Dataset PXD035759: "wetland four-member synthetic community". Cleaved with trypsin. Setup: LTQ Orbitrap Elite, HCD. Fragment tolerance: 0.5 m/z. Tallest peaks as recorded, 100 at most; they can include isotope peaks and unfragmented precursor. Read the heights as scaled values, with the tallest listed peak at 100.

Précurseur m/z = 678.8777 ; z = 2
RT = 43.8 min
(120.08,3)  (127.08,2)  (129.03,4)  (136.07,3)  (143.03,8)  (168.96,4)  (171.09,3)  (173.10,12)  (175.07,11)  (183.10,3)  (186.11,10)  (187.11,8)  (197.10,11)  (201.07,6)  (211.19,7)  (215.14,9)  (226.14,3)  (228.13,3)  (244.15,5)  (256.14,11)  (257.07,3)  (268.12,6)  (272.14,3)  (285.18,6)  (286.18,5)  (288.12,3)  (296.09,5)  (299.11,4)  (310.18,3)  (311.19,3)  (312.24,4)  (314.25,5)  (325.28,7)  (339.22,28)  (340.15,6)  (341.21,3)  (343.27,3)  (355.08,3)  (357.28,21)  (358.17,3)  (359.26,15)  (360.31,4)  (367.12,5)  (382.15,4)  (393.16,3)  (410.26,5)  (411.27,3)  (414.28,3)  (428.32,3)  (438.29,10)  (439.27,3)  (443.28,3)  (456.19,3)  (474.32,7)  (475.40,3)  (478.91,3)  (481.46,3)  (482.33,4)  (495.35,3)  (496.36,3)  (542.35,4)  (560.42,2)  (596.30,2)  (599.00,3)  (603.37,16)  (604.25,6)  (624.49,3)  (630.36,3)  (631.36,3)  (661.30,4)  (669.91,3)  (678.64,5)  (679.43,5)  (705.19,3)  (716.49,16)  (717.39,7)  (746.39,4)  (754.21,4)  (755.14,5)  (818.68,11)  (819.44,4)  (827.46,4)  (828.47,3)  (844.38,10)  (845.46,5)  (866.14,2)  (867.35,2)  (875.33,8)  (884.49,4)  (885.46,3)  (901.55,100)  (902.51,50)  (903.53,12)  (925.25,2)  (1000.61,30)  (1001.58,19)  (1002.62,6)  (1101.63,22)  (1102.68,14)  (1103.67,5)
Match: AALTVGQLEDAIR, 99%
Mods: none; Chemical formula: C58H101N17O20; Monoisotopic mass: 1355.7409 Da; Precursor mass error: -0.0 ppm; Intensity explained: 58%; Bond coverage: 10 of 12; Order taken from the database: A11-I12
Peaks accounted for: 175.07 (y1), 359.26 (y3), 474.32 (y4), 603.37 (y5), 716.49 (y6), 844.38 (y7), 901.55 (y8), 1000.61 (y9), 1101.63 (y10), 143.03 (b2), 256.14 (b3), 357.28 (b4), 827.46 (y7-NH3), 884.49 (y8-NH3), 339.22 (b4-H2O), 438.29 (b5-H2O), 495.35 (b6-H2O), 228.13 (a3), 428.32 (a5), 358.17 (b4 M+1), 360.31 (y3 M+1), 439.27 (b5-H2O M+1), 475.40 (y4 M+1), 604.25 (y5 M+1), 717.39 (y6 M+1), 845.46 (y7 M+1), 902.51 (y8 M+1), 1001.58 (y9 M+1), 1102.68 (y10 M+1)